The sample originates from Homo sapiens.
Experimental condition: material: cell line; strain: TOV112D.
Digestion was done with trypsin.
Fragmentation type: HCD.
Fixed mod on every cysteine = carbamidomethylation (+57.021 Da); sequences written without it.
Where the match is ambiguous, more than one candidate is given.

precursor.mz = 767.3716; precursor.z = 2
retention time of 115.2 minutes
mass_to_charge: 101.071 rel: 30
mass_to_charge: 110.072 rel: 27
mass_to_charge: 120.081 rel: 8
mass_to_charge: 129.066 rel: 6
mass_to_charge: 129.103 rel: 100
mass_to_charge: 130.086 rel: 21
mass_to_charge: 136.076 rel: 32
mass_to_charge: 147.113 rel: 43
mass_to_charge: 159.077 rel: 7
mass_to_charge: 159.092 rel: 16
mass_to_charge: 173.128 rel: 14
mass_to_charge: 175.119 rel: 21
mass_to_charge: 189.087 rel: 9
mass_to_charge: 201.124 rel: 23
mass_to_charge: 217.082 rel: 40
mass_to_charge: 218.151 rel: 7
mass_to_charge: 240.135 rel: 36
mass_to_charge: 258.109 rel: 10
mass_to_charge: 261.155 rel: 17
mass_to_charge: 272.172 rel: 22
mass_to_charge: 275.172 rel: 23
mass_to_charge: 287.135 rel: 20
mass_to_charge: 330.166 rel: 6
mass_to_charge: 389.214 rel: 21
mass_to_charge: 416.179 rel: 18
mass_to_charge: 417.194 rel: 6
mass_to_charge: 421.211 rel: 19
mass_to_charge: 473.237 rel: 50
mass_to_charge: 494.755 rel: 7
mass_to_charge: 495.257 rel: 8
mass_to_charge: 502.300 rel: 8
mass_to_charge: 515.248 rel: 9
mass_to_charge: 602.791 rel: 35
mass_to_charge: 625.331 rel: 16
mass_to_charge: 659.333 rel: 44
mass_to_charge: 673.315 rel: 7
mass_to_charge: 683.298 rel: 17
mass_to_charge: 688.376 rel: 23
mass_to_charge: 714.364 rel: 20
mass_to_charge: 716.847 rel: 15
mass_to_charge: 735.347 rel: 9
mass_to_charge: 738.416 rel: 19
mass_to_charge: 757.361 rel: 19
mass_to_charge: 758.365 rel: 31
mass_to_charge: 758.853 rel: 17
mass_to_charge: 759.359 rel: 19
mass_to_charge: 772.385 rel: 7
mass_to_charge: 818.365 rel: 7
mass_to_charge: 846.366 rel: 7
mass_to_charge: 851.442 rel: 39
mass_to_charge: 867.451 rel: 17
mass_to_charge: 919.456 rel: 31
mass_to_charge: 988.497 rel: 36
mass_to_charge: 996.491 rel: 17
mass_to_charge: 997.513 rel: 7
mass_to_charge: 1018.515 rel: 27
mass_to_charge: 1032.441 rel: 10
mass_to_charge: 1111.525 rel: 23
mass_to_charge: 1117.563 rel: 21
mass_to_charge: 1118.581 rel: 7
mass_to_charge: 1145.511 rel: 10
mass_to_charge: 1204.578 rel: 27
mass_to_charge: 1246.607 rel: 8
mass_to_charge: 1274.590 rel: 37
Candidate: TDISEHYWLNGAK, near certain
Elemental formula: C69H100N18O22
Monoisotopic mass: 1532.7260 Da
Precursor error: +1.8 ppm
Share of listed intensity explained: 59%
Precursor neutral mass: 1532.729 Da
Annotation:
mass_to_charge: 101.071 rel: 30 ion: GA-CO internal
mass_to_charge: 110.072 rel: 27 ion: imm(H)
mass_to_charge: 120.081 rel: 8 ion: none
mass_to_charge: 129.066 rel: 6 ion: GA internal
mass_to_charge: 129.103 rel: 100 ion: y1-H2O
mass_to_charge: 130.086 rel: 21 ion: y1-NH3
mass_to_charge: 136.076 rel: 32 ion: imm(Y)
mass_to_charge: 147.113 rel: 43 ion: y1
mass_to_charge: 159.077 rel: 7 ion: none
mass_to_charge: 159.092 rel: 16 ion: imm(W)
mass_to_charge: 173.128 rel: 14 ion: none
mass_to_charge: 175.119 rel: 21 ion: none
mass_to_charge: 189.087 rel: 9 ion: a2
mass_to_charge: 201.124 rel: 23 ion: y2-NH3
mass_to_charge: 217.082 rel: 40 ion: b2
mass_to_charge: 218.151 rel: 7 ion: y2
mass_to_charge: 240.135 rel: 36 ion: none
mass_to_charge: 258.109 rel: 10 ion: none
mass_to_charge: 261.155 rel: 17 ion: none
mass_to_charge: 272.172 rel: 22 ion: none
mass_to_charge: 275.172 rel: 23 ion: y3
mass_to_charge: 287.135 rel: 20 ion: none
mass_to_charge: 330.166 rel: 6 ion: b3
mass_to_charge: 389.214 rel: 21 ion: y4
mass_to_charge: 416.179 rel: 18 ion: none
mass_to_charge: 417.194 rel: 6 ion: b4
mass_to_charge: 421.211 rel: 19 ion: none
mass_to_charge: 473.237 rel: 50 ion: none
mass_to_charge: 494.755 rel: 7 ion: y8++
mass_to_charge: 495.257 rel: 8 ion: y8++ 13C
mass_to_charge: 502.300 rel: 8 ion: y5
mass_to_charge: 515.248 rel: 9 ion: none
mass_to_charge: 602.791 rel: 35 ion: y10++
mass_to_charge: 625.331 rel: 16 ion: none
mass_to_charge: 659.333 rel: 44 ion: y11++
mass_to_charge: 673.315 rel: 7 ion: none
mass_to_charge: 683.298 rel: 17 ion: b6
mass_to_charge: 688.376 rel: 23 ion: y6
mass_to_charge: 714.364 rel: 20 ion: none
mass_to_charge: 716.847 rel: 15 ion: y12++
mass_to_charge: 735.347 rel: 9 ion: none
mass_to_charge: 738.416 rel: 19 ion: none
mass_to_charge: 757.361 rel: 19 ion: none
mass_to_charge: 758.365 rel: 31 ion: p-H2O++
mass_to_charge: 758.853 rel: 17 ion: p-NH3++
mass_to_charge: 759.359 rel: 19 ion: p-NH3++ 13C
mass_to_charge: 772.385 rel: 7 ion: none
mass_to_charge: 818.365 rel: 7 ion: a7
mass_to_charge: 846.366 rel: 7 ion: b7
mass_to_charge: 851.442 rel: 39 ion: y7
mass_to_charge: 867.451 rel: 17 ion: none
mass_to_charge: 919.456 rel: 31 ion: none
mass_to_charge: 988.497 rel: 36 ion: y8
mass_to_charge: 996.491 rel: 17 ion: none
mass_to_charge: 997.513 rel: 7 ion: none
mass_to_charge: 1018.515 rel: 27 ion: none
mass_to_charge: 1032.441 rel: 10 ion: b8
mass_to_charge: 1111.525 rel: 23 ion: none
mass_to_charge: 1117.563 rel: 21 ion: none
mass_to_charge: 1118.581 rel: 7 ion: none
mass_to_charge: 1145.511 rel: 10 ion: b9
mass_to_charge: 1204.578 rel: 27 ion: y10
mass_to_charge: 1246.607 rel: 8 ion: none
mass_to_charge: 1274.590 rel: 37 ion: none